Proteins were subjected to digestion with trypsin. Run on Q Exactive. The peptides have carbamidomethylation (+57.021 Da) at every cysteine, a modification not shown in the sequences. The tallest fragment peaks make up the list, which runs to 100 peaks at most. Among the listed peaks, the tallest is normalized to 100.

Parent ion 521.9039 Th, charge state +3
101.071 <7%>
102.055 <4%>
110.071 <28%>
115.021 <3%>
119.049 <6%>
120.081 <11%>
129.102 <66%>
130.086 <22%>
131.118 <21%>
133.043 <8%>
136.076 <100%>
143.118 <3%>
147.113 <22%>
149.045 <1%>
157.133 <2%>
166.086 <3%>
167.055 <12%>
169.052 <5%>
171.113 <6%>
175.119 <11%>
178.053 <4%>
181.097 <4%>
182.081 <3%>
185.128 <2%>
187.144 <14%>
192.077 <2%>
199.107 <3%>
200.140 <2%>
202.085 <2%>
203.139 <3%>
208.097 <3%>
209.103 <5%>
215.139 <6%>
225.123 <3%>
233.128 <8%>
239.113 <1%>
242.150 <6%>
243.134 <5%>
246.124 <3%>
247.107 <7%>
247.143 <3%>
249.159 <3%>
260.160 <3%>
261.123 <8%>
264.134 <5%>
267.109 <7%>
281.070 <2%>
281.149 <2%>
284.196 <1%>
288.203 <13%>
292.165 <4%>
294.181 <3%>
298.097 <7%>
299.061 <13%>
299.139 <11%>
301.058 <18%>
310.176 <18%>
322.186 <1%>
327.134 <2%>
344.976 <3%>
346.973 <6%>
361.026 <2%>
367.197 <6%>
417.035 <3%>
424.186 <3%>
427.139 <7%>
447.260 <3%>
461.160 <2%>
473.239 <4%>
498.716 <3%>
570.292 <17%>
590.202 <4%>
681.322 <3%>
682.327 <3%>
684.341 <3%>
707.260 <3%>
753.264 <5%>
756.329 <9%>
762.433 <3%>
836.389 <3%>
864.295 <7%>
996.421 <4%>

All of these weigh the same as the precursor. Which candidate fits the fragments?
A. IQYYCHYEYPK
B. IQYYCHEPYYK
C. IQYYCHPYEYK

Option B, IQYYCHEPYYK.

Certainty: 99%
Interpreted peaks:
y1	147.113
y2	310.176
y3	473.239
y4	570.292
y6	836.389
y7	996.421
y7++	498.716
b2	242.150
y1-H2O	129.102
y1-NH3	130.086
y2-H2O	292.165
y5-H2O	681.322
b2-NH3	225.123
b6-H2O++	424.186
int CHE	427.139
int YCH	461.160
int YCHE	590.202
immonium Q	101.071
immonium E	102.055
immonium H	110.071
immonium C(cam)	133.043
immonium Y	136.076